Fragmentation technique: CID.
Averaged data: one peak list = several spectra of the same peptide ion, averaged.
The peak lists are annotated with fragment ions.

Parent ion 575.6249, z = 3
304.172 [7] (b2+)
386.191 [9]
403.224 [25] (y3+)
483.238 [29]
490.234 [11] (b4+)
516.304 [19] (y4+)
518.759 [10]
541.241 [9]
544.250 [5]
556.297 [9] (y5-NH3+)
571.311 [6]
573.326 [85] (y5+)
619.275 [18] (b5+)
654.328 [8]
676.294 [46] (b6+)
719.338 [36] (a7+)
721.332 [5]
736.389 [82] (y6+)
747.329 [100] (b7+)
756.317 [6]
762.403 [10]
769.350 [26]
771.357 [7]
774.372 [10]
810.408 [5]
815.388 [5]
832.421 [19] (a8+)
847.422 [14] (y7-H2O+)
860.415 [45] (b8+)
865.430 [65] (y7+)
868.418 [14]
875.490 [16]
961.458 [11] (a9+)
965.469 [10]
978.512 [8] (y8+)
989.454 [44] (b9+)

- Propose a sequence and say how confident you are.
  * RFDAEGALEYGIIDR (secure)

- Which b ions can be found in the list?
  b2, b4, b5, b6, b7, b8 and b9.

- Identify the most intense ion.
  The peak at m/z 747.329 is the ion b7+, which here means the first 7 residues (RFDAEGA), charge 1+.